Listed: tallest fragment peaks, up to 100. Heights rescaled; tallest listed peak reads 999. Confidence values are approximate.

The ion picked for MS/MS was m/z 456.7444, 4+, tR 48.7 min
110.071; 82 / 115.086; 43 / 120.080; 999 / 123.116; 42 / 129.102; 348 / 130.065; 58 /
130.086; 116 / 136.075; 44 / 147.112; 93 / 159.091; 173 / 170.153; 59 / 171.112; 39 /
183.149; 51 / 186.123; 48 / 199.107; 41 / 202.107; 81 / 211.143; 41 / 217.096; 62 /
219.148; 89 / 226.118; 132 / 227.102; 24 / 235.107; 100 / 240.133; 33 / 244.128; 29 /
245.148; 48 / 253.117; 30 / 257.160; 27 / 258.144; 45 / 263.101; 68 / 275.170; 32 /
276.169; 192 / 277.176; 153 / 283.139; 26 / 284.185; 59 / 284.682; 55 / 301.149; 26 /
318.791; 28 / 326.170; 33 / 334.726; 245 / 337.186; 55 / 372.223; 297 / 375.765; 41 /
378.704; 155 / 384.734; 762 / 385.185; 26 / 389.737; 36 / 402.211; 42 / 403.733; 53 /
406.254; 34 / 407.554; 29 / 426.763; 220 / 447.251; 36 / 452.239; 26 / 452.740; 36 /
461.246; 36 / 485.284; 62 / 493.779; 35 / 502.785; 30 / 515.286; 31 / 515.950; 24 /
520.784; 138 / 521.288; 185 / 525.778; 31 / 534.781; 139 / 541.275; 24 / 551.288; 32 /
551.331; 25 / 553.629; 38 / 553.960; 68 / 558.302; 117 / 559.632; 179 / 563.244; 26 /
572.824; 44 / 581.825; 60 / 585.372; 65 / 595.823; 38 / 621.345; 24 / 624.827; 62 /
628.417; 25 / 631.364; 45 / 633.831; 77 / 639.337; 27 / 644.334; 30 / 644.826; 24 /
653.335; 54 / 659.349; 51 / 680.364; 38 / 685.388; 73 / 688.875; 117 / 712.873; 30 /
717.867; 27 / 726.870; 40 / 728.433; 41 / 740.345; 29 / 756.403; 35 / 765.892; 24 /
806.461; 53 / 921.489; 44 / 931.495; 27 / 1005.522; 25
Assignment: FDGKDVLRHPTWPQK (0.99)
Molecular formula: C84H126N24O22
Bond coverage: 12 of 14
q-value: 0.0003
Protein's organism: Homo sapiens
Identified fragments:
y1	147.11
y2	275.17
y3	372.22
y4	558.30
y5	659.35
y6	756.40
y6 2+	378.70
y9 2+	581.83
y10 2+	631.36
y11 2+	688.88
y13 3+	521.29
y14 3+	559.63
b2	263.10
b5	563.24
b8	931.50
b9 2+	534.78
b11 2+	633.83
b12 2+	726.87
y1-H2O	129.10
y1-NH3	130.09
y2-H2O	257.16
y2-NH3	258.14
y4-NH3	541.28
y9-H2O 2+	572.82
y11-NH3 2+	680.36
b9-H2O 2+	525.78
b11-H2O 2+	624.83
b12-H2O 2+	717.87
a2	235.11
prec-H2O 4+	452.24
internal PT-CO	171.11
internal GK	186.12
internal PT	199.11
internal PQ	226.12
internal KD	244.13
internal DGK	301.15
internal PTW	385.19
immonium H	110.07
immonium F	120.08
immonium W	159.09

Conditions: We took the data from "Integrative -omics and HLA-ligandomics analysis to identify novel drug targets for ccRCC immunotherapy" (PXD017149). Sample from Homo sapiens. Sample conditions: material: tumor tissue; clinical group: clear cell renal cell carcinoma; extract: HLA class II peptides (Tü39 and L243 immunoprecipitation). Protease: none. Instrument: LTQ Orbitrap; fragmentation: HCD.